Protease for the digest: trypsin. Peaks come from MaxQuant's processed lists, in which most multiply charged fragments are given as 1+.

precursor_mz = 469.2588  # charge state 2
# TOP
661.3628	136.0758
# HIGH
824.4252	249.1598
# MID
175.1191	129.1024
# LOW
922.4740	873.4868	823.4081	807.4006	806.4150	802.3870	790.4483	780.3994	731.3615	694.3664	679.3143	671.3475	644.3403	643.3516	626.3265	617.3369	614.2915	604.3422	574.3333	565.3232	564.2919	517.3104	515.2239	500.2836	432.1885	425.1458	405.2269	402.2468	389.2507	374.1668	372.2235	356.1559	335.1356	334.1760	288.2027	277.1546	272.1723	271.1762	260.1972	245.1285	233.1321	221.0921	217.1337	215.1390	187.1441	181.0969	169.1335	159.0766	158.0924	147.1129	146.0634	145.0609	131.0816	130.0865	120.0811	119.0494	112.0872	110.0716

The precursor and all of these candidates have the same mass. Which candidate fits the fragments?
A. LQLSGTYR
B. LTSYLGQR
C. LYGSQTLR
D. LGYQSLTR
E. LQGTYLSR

Answer C: LYGSQTLR.

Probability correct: 99%
Fragment annotation: R-NH3 immonium = 112.0872, Y immonium = 136.0758, GS internal = 145.0609, y1-NH3 = 158.0924, y1 = 175.1191, TL-CO internal = 187.1441, TL internal = 215.1390, YG internal = 221.0921, a2 = 249.1598, y2-NH3 = 271.1762, b2 = 277.1546, y2 = 288.2027, b3 = 334.1760, y3-NH3 = 372.2235, GSQT internal = 374.1668, y3 = 389.2507, y4-NH3 = 500.2836, y4 = 517.3104, y5 = 604.3422, y6-H2O = 643.3516, y6-NH3 = 644.3403, y6 = 661.3628, y7-H2O = 806.4150, y7-NH3 = 807.4006, y7 = 824.4252